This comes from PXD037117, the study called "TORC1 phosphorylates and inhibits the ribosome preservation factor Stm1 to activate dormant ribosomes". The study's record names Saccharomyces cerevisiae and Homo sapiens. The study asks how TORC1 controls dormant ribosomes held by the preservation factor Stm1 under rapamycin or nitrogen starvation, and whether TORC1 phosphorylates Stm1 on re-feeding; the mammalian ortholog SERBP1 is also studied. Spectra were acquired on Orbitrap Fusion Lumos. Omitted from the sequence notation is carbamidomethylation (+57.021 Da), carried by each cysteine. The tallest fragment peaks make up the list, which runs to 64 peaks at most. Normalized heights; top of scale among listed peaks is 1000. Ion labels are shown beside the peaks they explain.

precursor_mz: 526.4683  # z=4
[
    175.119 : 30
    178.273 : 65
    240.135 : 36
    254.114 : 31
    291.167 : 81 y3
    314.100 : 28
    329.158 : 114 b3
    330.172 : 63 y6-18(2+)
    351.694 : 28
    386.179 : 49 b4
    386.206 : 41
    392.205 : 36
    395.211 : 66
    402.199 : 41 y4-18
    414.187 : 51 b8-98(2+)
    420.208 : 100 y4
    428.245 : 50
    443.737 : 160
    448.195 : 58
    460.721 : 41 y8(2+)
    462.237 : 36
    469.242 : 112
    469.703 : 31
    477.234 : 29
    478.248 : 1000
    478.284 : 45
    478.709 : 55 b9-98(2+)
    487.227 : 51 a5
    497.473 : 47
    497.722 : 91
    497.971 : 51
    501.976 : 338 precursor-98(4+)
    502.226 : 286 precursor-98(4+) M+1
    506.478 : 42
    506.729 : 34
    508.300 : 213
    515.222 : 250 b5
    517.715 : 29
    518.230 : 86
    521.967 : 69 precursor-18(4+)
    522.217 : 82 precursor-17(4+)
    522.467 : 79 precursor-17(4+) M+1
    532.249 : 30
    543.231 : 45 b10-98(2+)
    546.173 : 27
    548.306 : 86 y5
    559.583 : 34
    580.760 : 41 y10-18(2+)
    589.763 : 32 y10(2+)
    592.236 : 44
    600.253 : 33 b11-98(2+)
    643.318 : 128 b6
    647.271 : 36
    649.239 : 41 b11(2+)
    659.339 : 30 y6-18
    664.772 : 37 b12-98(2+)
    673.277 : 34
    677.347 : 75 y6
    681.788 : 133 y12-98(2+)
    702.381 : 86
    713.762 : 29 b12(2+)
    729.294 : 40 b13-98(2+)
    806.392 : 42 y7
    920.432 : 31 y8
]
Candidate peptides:
- RGDGEKS(+79.97)DEENEEKEGSK 99%
Modified residues: phosphorylation on S7; Calculated mass: 2101.8437 Da; Bond coverage: 11 of 17; Residues whose order the peaks leave open: R1-D3, S7-D8, G16-K18